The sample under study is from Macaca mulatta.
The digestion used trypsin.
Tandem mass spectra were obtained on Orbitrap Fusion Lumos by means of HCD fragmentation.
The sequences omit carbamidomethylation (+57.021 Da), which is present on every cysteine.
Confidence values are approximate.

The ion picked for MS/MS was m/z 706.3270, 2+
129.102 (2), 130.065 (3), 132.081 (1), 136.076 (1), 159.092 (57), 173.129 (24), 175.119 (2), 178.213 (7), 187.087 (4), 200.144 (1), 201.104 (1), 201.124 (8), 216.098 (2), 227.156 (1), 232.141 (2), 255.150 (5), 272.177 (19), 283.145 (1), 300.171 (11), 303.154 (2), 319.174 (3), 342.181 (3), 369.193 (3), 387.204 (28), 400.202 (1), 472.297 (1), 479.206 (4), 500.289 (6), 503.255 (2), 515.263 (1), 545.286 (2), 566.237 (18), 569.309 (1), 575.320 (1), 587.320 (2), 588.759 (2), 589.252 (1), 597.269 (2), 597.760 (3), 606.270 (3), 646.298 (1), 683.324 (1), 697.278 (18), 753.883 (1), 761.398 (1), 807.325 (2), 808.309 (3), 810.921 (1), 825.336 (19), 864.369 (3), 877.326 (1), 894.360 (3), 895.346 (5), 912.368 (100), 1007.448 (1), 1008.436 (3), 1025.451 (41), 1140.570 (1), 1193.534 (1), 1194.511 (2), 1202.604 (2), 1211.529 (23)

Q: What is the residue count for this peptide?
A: Number of residues: 12.

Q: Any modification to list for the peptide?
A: The answer is no.

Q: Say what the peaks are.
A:
  175.12 y1
  232.14 y2
  319.17 y3
  479.21 y4
  566.24 y5
  697.28 y6
  825.34 y7
  912.37 y8
  1025.45 y9
  1211.53 y10
  606.27 y10^2
  201.12 b2
  387.20 b3
  500.29 b4
  587.32 b5
  807.33 y7-18
  808.31 y7-17
  894.36 y8-18
  895.35 y8-17
  1007.45 y9-18
  1008.44 y9-17
  1194.51 y10-17
  597.27 y10-18^2
  597.76 y10-17^2
  369.19 b3-18
  569.31 b5-18
  173.13 a2
  216.10 internal SQ
  272.18 internal IW-28
  300.17 internal IW
  515.26 internal WLSQ
  159.09 Imm-W

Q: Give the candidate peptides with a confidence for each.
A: SIWLSQMSCSGR 99%

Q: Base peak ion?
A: m/z: 912.368 | Ion: y8 | Description: the last 8 residues (SQMSCSGR), charge 1+

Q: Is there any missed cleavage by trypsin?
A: Zero.

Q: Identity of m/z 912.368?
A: m/z 912.368, ion y8, the last 8 residues (SQMSCSGR), charge 1+.